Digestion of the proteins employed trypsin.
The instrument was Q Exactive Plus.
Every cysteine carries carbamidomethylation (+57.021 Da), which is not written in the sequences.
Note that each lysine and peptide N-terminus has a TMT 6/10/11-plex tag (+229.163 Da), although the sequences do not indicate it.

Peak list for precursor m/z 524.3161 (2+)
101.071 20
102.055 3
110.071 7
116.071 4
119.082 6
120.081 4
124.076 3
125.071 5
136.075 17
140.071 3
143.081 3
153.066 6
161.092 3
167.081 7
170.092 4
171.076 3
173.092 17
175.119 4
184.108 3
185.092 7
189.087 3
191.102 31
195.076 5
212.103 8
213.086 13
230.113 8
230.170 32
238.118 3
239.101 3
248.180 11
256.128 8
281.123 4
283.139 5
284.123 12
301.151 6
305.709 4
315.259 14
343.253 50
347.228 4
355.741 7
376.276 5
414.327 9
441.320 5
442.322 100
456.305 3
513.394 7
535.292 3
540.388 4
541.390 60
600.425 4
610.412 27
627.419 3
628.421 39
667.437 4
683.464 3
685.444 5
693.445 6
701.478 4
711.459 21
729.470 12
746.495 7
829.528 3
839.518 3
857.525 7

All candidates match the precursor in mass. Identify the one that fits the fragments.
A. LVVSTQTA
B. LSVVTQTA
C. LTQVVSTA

A - LVVSTQTA. Ion types: b and y; matched: 7 for A, 5 for B and 3 for C.

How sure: confident, 99%
Matched peaks: 101.071 -> Imm-Q, 161.092 -> internal-ST-CO, 171.076 -> internal-ST-H2O, 173.092 -> y(2)-H2O, 189.087 -> internal-ST, 191.102 -> y(2), 212.103 -> internal-TQ-H2O, 230.113 -> internal-TQ, 230.170 -> tag ion, 301.151 -> y(3)-H2O, 315.259 -> a(1), 343.253 -> b(1), 414.327 -> a(2), 442.322 -> b(2), 513.394 -> a(3), 541.390 -> b(3), 600.425 -> a(4), 610.412 -> b(4)-H2O, 628.421 -> b(4), 701.478 -> a(5), 711.459 -> b(5)-H2O, 729.470 -> b(5), 829.528 -> a(6), 839.518 -> b(6)-H2O, 857.525 -> b(6)